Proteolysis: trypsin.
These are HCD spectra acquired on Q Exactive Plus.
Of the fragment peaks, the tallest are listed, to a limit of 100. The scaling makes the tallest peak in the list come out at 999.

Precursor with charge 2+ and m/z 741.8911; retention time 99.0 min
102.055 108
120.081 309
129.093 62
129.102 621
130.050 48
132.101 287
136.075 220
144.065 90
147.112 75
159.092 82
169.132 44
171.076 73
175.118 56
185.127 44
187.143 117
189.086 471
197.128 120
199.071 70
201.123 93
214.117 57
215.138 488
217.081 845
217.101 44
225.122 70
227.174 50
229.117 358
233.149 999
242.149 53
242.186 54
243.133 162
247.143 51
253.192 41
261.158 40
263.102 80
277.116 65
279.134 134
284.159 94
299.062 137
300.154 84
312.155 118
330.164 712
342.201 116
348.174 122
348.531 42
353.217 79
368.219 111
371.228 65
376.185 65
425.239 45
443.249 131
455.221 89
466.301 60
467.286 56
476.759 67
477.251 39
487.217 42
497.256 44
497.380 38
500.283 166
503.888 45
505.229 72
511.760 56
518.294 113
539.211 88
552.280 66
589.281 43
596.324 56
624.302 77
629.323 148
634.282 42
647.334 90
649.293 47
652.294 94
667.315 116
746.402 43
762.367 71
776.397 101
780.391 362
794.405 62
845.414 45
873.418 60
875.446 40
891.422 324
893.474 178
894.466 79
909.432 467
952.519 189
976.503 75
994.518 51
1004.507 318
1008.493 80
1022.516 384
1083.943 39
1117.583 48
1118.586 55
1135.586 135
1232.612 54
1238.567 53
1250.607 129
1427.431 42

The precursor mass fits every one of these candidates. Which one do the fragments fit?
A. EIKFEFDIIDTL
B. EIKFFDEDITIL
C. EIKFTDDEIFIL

Chosen: A (EIKFEFDIIDTL).

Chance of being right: 99%
Matched peaks: y2 = 233.149; internal-DT = 217.081; y3-H2O = 330.164; a2 = 215.138; internal-DT-CO = 189.086; b7 = 909.432; b8 = 1022.516; internal-DI = 229.117; b7-H2O = 891.422; b8-H2O = 1004.507; immonium F = 120.081; y1 = 132.101; b4-H2O = 500.283; b2 = 243.133; b5-H2O = 629.323; y4-H2O = 443.249; y3 = 348.174; internal-DII = 342.201; b4 = 518.294; a1 = 102.055; b6-H2O = 776.397; internal-DI-CO = 201.123; b5 = 647.334; b7 2+ = 455.221; internal-FEFD = 539.211; internal-FD = 263.102; b3-H2O = 353.217; internal-EFDI = 505.229; b2-H2O = 225.122; internal-DT-H2O = 199.071; internal-KFEF = 552.280; internal-FDI = 376.185; b3 = 371.228; internal-FE = 277.116; b6 = 794.405; b8 2+ = 511.760; b9-H2O M+1 = 1118.586; b10-H2O = 1232.612; internal-IK = 242.186; a8 = 994.518; internal-II = 227.174; b9-H2O = 1117.583